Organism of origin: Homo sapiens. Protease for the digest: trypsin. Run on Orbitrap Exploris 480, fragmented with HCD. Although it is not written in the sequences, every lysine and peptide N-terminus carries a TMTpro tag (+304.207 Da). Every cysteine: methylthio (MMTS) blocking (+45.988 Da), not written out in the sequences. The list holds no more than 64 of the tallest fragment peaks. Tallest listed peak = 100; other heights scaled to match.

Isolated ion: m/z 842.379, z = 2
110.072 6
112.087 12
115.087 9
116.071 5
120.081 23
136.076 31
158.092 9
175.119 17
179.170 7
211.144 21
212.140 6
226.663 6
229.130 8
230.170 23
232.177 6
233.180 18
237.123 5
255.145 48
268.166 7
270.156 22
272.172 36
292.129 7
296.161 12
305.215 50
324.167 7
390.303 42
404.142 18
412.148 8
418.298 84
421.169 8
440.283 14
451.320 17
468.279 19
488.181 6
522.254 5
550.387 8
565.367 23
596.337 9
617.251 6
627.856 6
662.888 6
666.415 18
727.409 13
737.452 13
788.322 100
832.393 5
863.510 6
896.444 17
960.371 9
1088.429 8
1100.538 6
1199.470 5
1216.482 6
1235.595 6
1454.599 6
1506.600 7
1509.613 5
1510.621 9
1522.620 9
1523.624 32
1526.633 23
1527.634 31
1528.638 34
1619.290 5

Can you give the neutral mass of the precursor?
First m/z − 1.00728, then × 2: 1682.743 Da.

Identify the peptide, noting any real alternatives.
* YQQGDFGYCPR - 0.99

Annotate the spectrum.
immonium R-NH3 112.087; immonium F 120.081; immonium Y 136.076; y_1-NH3 158.092; y_1 175.119; y_2-NH3 255.145; y_2 272.172; intact tag 305.215; y_3-NH3 404.142; y_3 421.169; a_1 440.283; b_1 468.279; b_2 596.337; y_6 788.322; b_5 896.444; y_8 960.371; y_9 1088.429; b_7 1100.538; y_10-NH3 1199.470; y_10 1216.482

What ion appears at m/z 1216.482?
m/z: 1216.482 | Ion: y_10 | Description: the last 10 residues (QQGDFGYCPR), charge 1+